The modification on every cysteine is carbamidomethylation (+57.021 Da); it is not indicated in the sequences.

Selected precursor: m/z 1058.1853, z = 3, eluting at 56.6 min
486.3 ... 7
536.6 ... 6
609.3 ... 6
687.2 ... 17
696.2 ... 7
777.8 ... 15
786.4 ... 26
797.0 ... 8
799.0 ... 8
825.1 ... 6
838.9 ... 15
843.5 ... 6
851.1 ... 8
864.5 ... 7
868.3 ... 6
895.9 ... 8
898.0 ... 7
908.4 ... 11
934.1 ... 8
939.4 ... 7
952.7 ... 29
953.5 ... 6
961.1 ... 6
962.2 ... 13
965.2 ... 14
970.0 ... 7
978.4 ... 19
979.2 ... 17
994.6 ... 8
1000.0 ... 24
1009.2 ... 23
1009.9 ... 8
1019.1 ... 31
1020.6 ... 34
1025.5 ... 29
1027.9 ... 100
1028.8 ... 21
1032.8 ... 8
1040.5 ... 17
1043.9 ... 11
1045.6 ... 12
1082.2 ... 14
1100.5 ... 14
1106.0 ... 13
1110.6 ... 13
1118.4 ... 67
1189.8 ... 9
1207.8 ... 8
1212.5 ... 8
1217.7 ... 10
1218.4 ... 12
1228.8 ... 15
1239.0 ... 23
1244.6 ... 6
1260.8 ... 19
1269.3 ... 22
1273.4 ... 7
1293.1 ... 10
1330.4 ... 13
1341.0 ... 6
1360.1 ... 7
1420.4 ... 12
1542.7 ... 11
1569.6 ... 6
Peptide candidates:
* S(+79.97)VSEINSDDELPGKGYALVPIIVS(+79.97)PSTPK	0.30
* S(+79.97)VSEINSDDELPGKGYALVPIIVSPST(+79.97)PK	0.20
* SVS(+79.97)EINSDDELPGKGYALVPIIVS(+79.97)PSTPK	0.15
* S(+79.97)VSEINSDDELPGKGYALVPIIVSPS(+79.97)TPK	0.10
Too few site-determining ions to place the modification firmly.
Observed mass: 3171.534 Da
Peak identities for the leading candidate: 609.3 (y11^2) | 696.2 (y6) | 797.0 (b7) | 908.4 (y8) | 952.7 (y18^2) | 978.4 (b18^2) | 1000.0 (y19-H2O^2) | 1009.2 (y19^2 or b9-H2O) | 1019.1 (b19-H2O^2) | 1020.6 (y10-H3PO4) | 1025.5 (prec-H3PO4^3) | 1027.9 (b19^2) | 1082.2 (y21-H3PO4^2) | 1118.4 (y10) | 1189.8 (b22^2 or b23-H3PO4^2) | 1239.0 (b23^2) | 1269.3 (b11) | 1273.4 (b24-H3PO4^2) | 1330.4 (y12)

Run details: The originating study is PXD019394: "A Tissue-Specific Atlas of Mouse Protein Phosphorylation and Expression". Sample from Mus musculus. Recorded for this sample: run type: fraction series; material: testis; extract: phosphopeptides, SCX-IMAC enrichment; fraction: 3. Proteins were proteolysed with trypsin. The instrument in this experiment was LTQ Orbitrap; ions were fragmented by CID. Expect fragment mass errors of up to 0.5 m/z.